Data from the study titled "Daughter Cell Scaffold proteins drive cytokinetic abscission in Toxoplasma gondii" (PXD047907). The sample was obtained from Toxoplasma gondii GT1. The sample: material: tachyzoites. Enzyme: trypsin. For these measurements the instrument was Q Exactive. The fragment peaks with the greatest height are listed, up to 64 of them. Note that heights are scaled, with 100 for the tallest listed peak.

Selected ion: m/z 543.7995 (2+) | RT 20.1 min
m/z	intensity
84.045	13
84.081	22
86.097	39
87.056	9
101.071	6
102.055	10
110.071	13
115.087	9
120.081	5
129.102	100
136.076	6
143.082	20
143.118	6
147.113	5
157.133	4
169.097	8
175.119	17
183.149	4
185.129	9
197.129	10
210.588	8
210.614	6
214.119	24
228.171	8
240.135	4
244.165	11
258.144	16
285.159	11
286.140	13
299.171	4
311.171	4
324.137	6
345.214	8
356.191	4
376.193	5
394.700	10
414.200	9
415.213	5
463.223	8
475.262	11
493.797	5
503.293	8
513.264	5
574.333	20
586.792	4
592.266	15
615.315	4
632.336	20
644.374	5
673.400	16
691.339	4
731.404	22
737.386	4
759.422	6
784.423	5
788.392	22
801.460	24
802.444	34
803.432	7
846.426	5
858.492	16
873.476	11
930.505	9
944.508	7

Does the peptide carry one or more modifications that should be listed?
Modifications to report: none.

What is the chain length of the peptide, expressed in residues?
A total of 11 residues.

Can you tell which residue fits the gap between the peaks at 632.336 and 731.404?
Gap 99.068: valine (V), residue mass 99.068.

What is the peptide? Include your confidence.
AAAAAVEQTVR 0.99

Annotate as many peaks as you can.
175.119 y1; 503.293 y4; 632.336 y5; 731.404 y6; 802.444 y7; 873.476 y8; 944.508 y9; 143.082 b2; 214.119 b3; 285.159 b4; 356.191 b5; 615.315 y5-NH3; 784.423 y7-H2O; 115.087 a2; 84.045 imm E-H2O; 101.071 imm Q; 102.055 imm E

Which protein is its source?
N-alpha-acetyltransferase 40 (TGGT1_230060, S7V2G8), residues 51 to 61.

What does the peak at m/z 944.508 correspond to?
Identity of m/z 944.508: y9 - the last 9 residues (AAAVEQTVR), charge 1+.

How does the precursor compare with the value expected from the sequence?
Since the calculated m/z is 543.7987, the error works out to +1.4 ppm.